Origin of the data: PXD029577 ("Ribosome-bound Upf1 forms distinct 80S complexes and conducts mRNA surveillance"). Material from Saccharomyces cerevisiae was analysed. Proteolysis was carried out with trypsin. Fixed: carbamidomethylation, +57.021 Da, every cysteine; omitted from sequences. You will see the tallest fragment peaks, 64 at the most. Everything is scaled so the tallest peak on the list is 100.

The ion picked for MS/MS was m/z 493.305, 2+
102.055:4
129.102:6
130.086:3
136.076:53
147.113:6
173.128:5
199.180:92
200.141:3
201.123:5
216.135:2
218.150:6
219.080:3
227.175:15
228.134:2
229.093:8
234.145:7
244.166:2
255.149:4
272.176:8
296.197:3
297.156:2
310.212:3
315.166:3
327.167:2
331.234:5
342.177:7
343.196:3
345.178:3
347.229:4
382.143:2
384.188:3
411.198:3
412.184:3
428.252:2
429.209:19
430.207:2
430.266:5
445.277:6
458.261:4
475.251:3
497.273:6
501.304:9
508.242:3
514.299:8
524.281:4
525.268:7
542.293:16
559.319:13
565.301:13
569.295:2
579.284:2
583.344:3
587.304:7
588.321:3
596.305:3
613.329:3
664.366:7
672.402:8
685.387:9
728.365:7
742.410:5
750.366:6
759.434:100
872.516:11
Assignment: LISLNNIAK
Reliability: confident
Calculated mass: 984.5968 Da
Neutral mass: 984.595 Da
Marked peaks: 147.113: y1; 218.150: y2; 331.234: y3; 445.277: y4; 559.319: y5; 672.402: y6; 759.434: y7; 872.516: y8; 227.175: b2; 129.102: y1-H2O; 130.086: y1-NH3; 200.141: y2-H2O; 201.123: y2-NH3; 428.252: y4-NH3; 542.293: y5-NH3; 742.410: y7-NH3; 296.197: b3-H2O; 199.180: a2; 228.134: internal-LN; 229.093: internal-NN; 297.156: internal-SLN-H2O; 315.166: internal-SLN; 342.177: internal-LNN; 429.209: internal-SLNN